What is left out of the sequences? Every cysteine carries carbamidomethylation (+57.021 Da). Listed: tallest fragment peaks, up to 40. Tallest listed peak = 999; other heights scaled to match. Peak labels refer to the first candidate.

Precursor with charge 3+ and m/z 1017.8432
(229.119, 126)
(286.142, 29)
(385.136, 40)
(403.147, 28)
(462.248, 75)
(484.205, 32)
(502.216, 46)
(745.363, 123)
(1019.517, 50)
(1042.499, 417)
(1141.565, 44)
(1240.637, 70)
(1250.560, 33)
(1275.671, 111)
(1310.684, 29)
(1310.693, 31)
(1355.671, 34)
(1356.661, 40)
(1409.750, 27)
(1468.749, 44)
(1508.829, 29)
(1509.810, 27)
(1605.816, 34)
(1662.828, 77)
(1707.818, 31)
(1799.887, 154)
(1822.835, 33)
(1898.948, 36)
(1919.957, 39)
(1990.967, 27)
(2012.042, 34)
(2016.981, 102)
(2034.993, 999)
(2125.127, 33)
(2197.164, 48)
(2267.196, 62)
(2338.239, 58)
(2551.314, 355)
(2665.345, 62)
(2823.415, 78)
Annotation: 462.248 y3 +WTR; 745.363 y6 +PAD; 1042.499 y9 +PAE; 1141.565 y10 +V; 1240.637 y11 +V; 1355.671 y12 +D; 1468.749 y13 +L; 1605.816 y14 +H; 1662.828 y15 +G; 1799.887 y16 +H; 1898.948 y17 +V; 2012.042 y18 +L; 2125.127 y19 +L; 2267.196 y21 +AA; 2338.239 y22 +A; 1275.671 y24²⁺ +PD; 2665.345 y25 +D; 2823.415 y27 +GT; 229.119 b2 +VE; 286.142 b3 +G; 502.216 b5 +TD; 484.205 b5-H2O; 403.147 internal-EGTD
Possible identities: {"VEGTDPDAAALLVHGHLDVVPAEPADWTR": "99%"}
Calculated monoisotopic mass: 3050.5098 Da
Precursor mass error: -0.7 ppm
Intensity explained: 48%
Bonds covered: 19 of 28
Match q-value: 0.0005
Protein match: Succinyl-diaminopimelate desuccinylase (dapE1, A0ABY3YV65)
Protein positions: 80-108
Organism: Streptomyces rimosus
Neutral mass: 3050.508 Da
Order not fixed by the main ion series: V1-E2, P6-D7, P21-E23, P24-D26, W27-R29

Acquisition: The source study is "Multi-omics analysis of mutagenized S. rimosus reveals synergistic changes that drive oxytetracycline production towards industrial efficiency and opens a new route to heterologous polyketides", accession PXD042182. The biological material was derived from Streptomyces rimosus subsp. rimosus. Proteins were digested with trypsin. Recorded on Q Exactive HF. Processing: isotope clusters collapsed and converted to charge 1; other peaks left as measured.